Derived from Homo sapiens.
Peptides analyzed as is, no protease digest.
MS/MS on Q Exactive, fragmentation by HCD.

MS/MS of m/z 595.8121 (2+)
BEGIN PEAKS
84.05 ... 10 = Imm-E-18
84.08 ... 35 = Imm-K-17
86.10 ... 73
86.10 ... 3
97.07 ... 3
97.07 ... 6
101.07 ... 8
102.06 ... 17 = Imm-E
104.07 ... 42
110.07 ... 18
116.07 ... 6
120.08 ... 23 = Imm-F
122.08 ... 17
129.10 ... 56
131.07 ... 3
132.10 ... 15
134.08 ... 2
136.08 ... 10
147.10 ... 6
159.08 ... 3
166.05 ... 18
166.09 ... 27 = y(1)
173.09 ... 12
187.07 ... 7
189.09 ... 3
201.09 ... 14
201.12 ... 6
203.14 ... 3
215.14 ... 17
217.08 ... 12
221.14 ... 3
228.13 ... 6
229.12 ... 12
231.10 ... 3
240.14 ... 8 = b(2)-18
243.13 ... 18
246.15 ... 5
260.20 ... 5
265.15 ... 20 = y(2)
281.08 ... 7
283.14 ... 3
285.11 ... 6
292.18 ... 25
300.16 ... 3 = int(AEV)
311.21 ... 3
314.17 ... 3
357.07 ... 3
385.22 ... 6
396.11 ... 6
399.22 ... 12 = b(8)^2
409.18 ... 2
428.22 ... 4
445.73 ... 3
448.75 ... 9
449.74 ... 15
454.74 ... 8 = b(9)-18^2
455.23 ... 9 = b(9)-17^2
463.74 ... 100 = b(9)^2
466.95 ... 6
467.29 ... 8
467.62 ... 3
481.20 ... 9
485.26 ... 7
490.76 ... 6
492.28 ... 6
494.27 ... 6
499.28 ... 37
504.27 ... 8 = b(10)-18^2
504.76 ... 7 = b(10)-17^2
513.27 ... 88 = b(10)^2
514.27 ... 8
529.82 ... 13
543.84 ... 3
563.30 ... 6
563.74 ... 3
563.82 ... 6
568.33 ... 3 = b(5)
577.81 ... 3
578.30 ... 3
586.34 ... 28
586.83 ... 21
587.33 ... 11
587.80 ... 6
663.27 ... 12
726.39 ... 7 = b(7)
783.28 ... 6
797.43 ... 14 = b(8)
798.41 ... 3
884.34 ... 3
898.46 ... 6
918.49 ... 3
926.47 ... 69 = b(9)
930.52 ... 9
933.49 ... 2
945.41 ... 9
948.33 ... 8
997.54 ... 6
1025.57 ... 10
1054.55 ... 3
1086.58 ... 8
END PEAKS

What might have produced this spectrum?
{"KERGPSAAEVF": 0.99}

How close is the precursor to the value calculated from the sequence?
Against the calculated m/z of 595.8118, the error is +0.4 ppm.

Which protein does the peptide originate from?
Kelch repeat and BTB domain-containing protein 6 (KBTBD6, Q86V97), residues 252 to 262; the same sequence is also encoded elsewhere (other genes: 1).

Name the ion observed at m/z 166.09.
That peak, m/z 166.09, is y(1): the last residue (F), charge 1+.